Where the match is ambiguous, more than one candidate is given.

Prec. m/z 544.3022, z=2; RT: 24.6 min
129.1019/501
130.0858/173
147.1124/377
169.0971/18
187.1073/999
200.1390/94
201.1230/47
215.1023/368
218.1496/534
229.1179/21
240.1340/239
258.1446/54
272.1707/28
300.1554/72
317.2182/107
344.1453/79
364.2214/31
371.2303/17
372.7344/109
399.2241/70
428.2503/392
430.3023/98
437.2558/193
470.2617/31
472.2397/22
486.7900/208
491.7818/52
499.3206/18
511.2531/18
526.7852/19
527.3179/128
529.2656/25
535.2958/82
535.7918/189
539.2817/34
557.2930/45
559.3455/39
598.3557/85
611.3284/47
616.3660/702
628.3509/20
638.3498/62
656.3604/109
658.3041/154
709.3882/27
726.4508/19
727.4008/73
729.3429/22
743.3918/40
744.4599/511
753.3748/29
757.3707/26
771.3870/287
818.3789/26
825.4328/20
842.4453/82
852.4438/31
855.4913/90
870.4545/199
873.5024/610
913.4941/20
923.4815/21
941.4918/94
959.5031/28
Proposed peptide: DVEKGELVAK
Match confidence: confident
Runners-up: none close
Chemical formula: C47H82N12O17; Monoisotopic mass: 1086.5921 Da; Explained intensity: 90%; Cleavages seen: 9 of 9; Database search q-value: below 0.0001; Protein: Retinol dehydrogenase 11 (RDH11, Q8TC12); Observed mass: 1086.590 Da; Order taken from the database: none
Ions assigned: 129.1019 (y1-H2O); 130.0858 (y1-NH3); 147.1124 (y1); 187.1073 (a2); 200.1390 (y2-H2O); 201.1230 (y2-NH3); 215.1023 (b2); 218.1496 (y2); 229.1179 (int VE); 240.1340 (int EK-H2O); 258.1446 (int EK); 300.1554 (int GEL); 317.2182 (y3); 344.1453 (b3); 364.2214 (y7-NH3(2+)); 372.7344 (y7(2+)); 399.2241 (int GELV); 428.2503 (y8-H2O(2+)); 430.3023 (y4); 437.2558 (y8(2+)); 472.2397 (b4); 486.7900 (y9(2+)); 511.2531 (b5-H2O); 529.2656 (b5); 535.2958 (precursor-H2O(2+)); 535.7918 (precursor-NH3(2+)); 559.3455 (y5); 598.3557 (y6-H2O); 616.3660 (y6); 658.3041 (b6); 726.4508 (y7-H2O); 743.3918 (a7); 744.4599 (y7); 753.3748 (b7-H2O); 771.3870 (b7); 852.4438 (b8-H2O); 855.4913 (y8-H2O); 870.4545 (b8); 873.5024 (y8); 913.4941 (a9); 923.4815 (b9-H2O); 941.4918 (b9)

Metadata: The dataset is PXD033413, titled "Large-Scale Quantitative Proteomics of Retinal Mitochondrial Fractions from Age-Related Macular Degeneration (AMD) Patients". The biological material was derived from Homo sapiens. Recorded for this sample: material: retinal pigment epithelium, organelle-enriched fraction; clinical group: early AMD (Minnesota Grading System stage 2). Enzyme: trypsin. Acquired on Orbitrap Fusion Lumos.